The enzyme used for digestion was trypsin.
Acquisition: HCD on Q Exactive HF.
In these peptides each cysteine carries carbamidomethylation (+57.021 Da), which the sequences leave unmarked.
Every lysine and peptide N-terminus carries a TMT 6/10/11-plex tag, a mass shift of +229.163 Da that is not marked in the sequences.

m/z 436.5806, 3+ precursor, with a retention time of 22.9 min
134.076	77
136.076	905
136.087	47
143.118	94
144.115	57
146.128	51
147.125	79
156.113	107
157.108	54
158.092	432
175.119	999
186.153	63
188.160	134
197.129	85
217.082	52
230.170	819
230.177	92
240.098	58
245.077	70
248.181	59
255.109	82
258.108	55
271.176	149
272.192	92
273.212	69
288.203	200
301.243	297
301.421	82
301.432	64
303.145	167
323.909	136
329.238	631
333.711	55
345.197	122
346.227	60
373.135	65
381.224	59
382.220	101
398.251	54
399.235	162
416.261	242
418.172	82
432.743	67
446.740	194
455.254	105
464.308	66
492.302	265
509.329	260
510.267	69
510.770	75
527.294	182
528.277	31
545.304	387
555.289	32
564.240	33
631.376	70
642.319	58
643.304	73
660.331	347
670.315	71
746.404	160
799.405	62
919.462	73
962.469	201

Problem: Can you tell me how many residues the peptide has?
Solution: The peptide has 8 residues.

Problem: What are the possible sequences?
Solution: VYRDEQLR
How sure: firm
Other candidates: none

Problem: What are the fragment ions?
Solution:
175.119 → y1
288.203 → y2
416.261 → y3
545.304 → y4
660.331 → y5
329.238 → b1
492.302 → b2
382.220 → b4(2+)
446.740 → b5(2+)
510.770 → b6(2+)
157.108 → y1-H2O
158.092 → y1-NH3
271.176 → y2-NH3
398.251 → y3-H2O
399.235 → y3-NH3
527.294 → y4-H2O
528.277 → y4-NH3
642.319 → y5-H2O
643.304 → y5-NH3
799.405 → y6-NH3
962.469 → y7-NH3
631.376 → b3-NH3
746.404 → b4-NH3
301.243 → a1
464.308 → a2
217.082 → internal DE-CO
240.098 → internal EQ-H2O
245.077 → internal DE
258.108 → internal EQ
373.135 → internal DEQ
564.240 → internal YRDE
136.076 → immonium Y
230.170 → cleaved tag

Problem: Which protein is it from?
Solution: DnaJ homolog subfamily B member 14 (Dnajb14, Q149L6), residues 348 to 355.

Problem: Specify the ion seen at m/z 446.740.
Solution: The peak at m/z 446.740 comes from b5(2+), that is, the first 5 residues (VYRDE), charge 2+.

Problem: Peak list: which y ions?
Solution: y1, y2, y3, y4 and y5.